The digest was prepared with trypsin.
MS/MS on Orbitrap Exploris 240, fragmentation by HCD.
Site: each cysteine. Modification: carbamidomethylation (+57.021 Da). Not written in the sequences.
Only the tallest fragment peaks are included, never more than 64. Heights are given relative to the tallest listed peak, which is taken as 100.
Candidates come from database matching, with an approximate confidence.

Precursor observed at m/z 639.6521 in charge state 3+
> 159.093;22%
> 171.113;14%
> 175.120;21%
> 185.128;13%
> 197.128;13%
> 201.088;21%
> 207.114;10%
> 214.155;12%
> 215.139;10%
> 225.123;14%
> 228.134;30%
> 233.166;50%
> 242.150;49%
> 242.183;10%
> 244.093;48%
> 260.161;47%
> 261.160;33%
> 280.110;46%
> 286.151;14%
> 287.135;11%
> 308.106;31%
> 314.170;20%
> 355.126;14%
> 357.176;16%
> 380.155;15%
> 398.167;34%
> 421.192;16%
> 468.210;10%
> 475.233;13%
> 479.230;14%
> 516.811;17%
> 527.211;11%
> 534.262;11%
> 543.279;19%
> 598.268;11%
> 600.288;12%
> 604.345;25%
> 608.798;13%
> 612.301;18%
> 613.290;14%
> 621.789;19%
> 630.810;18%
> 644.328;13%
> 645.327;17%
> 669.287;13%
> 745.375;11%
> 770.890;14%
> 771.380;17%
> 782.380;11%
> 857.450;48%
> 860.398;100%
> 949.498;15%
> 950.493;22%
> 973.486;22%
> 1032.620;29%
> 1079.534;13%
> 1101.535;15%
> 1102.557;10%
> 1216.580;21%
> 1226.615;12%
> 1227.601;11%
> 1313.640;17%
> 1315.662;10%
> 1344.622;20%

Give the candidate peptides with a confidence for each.
KLDGETTDLQDQIAELQ
Posterior probability: 0.99
Alternatives: -

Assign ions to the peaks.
{"y2": 260.161, "b2": 242.183, "b5": 543.279, "b6": 644.328, "b7": 745.375, "b8": 860.398, "b9": 973.486, "b10": 1101.535, "b11": 1216.580, "b11(2+)": 608.798, "b12": 1344.622, "y2-H2O": 242.150, "internal IAE": 314.170, "internal DLQ": 357.176}

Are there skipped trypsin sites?
Total missed: 1 (after K1).

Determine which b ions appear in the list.
b2, b5, b6, b7, b8, b9, b10, b11 and b12.

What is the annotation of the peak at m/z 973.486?
Identity of m/z 973.486: b9 - the first 9 residues (KLDGETTDL), charge 1+.

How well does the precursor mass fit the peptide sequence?
A theoretical m/z of 639.6531 puts the error at -1.6 ppm.